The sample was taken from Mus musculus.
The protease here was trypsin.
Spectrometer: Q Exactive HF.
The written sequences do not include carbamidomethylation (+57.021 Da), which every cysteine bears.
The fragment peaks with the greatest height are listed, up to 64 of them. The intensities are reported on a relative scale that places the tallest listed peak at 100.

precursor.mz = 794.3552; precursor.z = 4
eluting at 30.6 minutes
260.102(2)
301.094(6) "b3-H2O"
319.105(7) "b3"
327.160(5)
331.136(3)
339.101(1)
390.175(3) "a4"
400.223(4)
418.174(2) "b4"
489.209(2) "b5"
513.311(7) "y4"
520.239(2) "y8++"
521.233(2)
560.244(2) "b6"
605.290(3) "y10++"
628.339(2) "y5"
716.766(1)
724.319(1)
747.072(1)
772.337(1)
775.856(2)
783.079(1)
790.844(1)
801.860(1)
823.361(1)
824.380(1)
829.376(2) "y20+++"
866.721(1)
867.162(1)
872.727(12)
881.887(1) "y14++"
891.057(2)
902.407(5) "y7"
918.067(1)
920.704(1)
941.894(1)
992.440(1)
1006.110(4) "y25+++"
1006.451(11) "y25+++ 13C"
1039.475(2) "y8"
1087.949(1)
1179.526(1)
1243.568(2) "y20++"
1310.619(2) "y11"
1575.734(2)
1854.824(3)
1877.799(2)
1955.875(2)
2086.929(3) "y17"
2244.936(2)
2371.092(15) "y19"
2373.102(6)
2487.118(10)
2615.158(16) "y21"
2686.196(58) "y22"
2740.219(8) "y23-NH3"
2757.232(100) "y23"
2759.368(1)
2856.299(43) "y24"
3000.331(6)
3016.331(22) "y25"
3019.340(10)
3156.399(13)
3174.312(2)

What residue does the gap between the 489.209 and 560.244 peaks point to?
The spacing of 71.035 matches alanine (A), whose residue mass is 71.037.

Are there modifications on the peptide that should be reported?
Nope.

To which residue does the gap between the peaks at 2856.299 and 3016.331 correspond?
The distance between the peaks is 160.032, which fits the residue mass of cysteine (C) with carbamidomethylation, 160.031.

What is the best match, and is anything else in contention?
GTCVAAEDQRPINYCETGLHNCDIPQR (99%)

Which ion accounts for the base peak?
m/z 2757.232 = y23; the last 23 residues (AAEDQRPINYCETGLHNCDIPQR), charge 1+.

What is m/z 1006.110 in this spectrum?
The signal at m/z 1006.110 corresponds to y25+++, namely the last 25 residues (CVAAEDQRPINYCETGLHNCDIPQR), charge 3+.

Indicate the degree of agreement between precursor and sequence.
By calculation the m/z is 794.3592, which means an error of -5.0 ppm.

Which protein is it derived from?
Nidogen-1 (Nid1, P10493), residues 746 to 772.